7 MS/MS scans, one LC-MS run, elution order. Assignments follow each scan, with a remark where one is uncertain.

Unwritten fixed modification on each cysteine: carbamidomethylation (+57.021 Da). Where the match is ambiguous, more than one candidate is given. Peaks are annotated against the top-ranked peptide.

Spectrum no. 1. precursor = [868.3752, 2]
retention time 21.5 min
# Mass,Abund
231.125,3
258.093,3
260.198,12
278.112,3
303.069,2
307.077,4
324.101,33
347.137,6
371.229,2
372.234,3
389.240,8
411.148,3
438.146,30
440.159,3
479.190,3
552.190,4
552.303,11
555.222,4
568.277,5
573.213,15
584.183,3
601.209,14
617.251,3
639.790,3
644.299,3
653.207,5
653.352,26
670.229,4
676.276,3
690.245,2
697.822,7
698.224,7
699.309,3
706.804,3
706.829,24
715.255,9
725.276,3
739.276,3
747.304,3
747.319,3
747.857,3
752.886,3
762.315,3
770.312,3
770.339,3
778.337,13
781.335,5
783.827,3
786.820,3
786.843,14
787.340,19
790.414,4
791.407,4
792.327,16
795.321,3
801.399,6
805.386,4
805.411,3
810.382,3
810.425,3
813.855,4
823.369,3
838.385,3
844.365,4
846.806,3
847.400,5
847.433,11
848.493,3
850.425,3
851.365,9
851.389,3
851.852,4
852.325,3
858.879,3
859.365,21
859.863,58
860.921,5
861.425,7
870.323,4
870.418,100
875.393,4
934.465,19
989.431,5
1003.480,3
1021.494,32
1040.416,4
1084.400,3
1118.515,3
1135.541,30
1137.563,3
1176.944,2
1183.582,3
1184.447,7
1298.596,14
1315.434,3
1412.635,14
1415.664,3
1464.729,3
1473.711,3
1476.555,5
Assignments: none
Rank 1: unidentified

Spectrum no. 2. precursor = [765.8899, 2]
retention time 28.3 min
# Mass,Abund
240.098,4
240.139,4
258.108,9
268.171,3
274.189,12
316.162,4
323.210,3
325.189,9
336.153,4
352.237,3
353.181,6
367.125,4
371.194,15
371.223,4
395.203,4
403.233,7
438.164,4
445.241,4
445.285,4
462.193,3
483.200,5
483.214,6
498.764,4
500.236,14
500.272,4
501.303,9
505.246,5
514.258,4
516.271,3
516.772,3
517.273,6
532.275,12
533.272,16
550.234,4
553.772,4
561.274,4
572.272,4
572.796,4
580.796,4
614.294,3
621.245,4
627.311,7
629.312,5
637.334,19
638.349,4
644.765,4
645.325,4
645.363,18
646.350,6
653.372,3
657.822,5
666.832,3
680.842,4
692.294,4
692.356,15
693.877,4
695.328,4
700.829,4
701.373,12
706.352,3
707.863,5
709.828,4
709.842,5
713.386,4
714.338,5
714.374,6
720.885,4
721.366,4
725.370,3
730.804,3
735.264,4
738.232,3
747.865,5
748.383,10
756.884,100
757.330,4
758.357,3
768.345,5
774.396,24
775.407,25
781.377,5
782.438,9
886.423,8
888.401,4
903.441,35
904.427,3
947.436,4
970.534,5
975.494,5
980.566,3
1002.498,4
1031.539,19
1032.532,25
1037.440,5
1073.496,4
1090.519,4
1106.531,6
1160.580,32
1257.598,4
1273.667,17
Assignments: none
Rank 1: unknown

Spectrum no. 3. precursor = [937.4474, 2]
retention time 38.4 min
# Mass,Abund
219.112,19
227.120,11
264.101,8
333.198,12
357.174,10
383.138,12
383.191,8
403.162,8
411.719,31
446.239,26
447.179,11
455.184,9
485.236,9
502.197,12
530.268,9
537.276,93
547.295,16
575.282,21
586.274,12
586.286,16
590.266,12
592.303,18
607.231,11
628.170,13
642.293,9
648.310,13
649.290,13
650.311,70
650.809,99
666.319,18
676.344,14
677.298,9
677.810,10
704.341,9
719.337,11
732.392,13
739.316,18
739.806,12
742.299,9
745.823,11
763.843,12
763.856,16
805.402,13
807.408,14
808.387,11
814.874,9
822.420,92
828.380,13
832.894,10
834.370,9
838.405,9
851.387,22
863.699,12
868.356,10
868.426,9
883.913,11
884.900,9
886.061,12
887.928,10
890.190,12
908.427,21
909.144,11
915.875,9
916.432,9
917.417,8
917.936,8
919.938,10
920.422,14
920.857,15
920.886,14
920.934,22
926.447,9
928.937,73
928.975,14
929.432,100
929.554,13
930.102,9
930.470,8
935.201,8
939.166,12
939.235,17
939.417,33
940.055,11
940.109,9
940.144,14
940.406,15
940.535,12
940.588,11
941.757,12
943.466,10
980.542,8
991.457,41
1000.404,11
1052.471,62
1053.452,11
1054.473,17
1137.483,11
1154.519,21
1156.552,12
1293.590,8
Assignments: none
Rank 1: no reliable match

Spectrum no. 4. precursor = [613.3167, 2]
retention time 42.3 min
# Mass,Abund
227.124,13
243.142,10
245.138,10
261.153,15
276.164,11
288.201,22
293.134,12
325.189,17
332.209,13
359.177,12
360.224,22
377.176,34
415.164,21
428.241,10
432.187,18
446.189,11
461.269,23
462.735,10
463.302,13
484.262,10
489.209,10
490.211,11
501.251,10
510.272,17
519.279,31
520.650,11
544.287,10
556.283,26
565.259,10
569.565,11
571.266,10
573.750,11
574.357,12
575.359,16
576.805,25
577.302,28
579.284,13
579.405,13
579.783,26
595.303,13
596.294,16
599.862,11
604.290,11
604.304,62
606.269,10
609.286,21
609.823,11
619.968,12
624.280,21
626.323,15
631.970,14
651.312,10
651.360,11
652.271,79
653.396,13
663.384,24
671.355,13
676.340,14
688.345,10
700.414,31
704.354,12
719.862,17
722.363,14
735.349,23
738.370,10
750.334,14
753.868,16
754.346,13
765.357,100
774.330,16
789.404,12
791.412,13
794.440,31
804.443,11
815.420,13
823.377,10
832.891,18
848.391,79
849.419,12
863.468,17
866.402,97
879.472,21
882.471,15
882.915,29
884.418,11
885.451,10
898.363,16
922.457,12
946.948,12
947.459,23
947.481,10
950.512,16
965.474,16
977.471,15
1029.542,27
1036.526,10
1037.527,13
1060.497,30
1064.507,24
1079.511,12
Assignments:
261.15 → y2
360.22 → y3
415.16 → b4-NH3
432.19 → b4
461.27 → y4
489.21 → b5
574.36 → y5
604.30 → precursor-H2O++
624.28 → a6
652.27 → b6
765.36 → b7
794.44 → y7
848.39 → b8-H2O
863.47 → y8
866.40 → b8
947.46 → b9-H2O
965.47 → b9
1079.51 → b10
Rank 1: QSFS(-h2o)GYLTVNK - probable; QS(-h2o)FSGYLTVNK - unlikely
The doubt is over which residue is modified.
Modifications: dehydration on S4
Chemical formula: C56H84N14O17
Backbone bonds with an ion: 8 of 10

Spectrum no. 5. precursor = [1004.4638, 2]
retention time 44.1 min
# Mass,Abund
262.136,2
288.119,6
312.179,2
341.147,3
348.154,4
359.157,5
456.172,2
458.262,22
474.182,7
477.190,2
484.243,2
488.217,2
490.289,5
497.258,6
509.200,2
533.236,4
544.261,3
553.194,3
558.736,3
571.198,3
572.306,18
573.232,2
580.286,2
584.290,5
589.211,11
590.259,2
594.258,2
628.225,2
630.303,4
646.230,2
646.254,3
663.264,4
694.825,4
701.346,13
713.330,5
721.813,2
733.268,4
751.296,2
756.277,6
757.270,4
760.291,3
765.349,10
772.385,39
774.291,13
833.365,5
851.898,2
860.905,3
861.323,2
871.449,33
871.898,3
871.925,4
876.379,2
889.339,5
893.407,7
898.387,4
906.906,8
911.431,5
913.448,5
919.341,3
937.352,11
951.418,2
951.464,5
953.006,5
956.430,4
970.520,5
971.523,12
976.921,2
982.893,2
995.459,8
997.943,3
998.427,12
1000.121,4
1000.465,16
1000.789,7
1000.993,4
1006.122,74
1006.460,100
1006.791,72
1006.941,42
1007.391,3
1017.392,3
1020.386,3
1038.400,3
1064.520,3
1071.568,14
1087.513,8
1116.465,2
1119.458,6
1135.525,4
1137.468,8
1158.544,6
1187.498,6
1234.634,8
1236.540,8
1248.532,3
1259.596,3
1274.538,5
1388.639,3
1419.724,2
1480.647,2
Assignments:
262.14 → y2
458.26 → y4
572.31 → y5
701.35 → y6
772.39 → y7
871.45 → y8
970.52 → y9
971.52 → y9 isotope
Rank 1: GDANDEGQYSVVAENPVDK as its M+1 isotope - possible; GDAN(deam)DEGQYSVVAENPVDK - unlikely
The extra dalton could be deamidation or an isotope peak.

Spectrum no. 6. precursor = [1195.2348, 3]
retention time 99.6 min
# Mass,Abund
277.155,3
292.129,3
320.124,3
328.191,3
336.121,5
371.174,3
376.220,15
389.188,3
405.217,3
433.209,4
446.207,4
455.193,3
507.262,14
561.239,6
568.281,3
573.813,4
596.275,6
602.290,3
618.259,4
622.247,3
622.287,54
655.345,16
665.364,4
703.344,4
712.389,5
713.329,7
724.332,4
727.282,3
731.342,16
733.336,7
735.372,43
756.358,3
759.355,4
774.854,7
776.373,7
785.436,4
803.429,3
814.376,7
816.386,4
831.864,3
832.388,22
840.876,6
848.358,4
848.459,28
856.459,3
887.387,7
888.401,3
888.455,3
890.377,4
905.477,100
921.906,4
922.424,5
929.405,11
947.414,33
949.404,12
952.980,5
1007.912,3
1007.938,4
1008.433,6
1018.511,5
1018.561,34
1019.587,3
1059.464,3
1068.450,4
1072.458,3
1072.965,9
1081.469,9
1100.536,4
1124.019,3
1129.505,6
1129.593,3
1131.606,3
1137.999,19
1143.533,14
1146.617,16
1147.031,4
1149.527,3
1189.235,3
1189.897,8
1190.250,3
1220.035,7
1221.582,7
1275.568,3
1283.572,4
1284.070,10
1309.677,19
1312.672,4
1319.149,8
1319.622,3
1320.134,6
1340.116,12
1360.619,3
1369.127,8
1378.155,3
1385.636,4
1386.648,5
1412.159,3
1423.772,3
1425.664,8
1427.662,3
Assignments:
371.17 → b4-H2O
376.22 → y3
389.19 → b4
446.21 → b5
561.24 → b6
618.26 → b7
703.34 → a8
713.33 → b8-H2O
731.34 → b8
814.38 → b9-H2O
832.39 → b9
929.41 → b10-H2O
947.41 → b10
1143.53 → b12
1385.64 → b14
1386.65 → b14 isotope
Rank 1: GMSIGDGLTDPVNQYM(ox)YGDFLYQIGLIDLTQK as its M+2 isotope - possible; GMSIGDGLTDPVNQYM(ox)YGDFLYQ(deam)IGLIDLTQK as its M+1 isotope - possible
The extra dalton could be deamidation or an isotope peak.

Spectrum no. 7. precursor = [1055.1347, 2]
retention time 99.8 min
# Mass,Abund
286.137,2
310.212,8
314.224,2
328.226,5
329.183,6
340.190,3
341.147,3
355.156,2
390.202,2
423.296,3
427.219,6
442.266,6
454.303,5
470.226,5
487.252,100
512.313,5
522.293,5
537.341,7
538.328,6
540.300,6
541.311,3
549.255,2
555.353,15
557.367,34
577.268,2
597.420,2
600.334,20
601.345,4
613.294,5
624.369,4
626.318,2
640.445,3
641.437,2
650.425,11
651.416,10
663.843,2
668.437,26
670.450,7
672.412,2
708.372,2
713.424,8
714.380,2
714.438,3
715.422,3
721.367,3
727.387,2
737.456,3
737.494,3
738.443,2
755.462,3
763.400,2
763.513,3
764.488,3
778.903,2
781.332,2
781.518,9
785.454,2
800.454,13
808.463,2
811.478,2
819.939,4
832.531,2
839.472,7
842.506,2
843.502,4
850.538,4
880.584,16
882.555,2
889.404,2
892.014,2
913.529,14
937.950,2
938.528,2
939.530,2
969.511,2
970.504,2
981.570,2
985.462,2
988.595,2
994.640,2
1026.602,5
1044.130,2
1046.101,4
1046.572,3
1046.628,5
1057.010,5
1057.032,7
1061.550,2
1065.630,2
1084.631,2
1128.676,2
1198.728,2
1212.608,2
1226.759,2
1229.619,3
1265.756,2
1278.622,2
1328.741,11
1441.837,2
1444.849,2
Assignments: none
Rank 1: no reliable match

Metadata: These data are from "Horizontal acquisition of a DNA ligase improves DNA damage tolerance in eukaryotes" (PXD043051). Source species: Adineta vaga. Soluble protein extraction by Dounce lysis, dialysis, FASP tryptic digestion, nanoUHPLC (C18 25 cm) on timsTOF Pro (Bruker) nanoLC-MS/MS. The sample: material: whole animal soluble protein extract. The protease used was trypsin. Acquisition instrument: timsTOF Pro.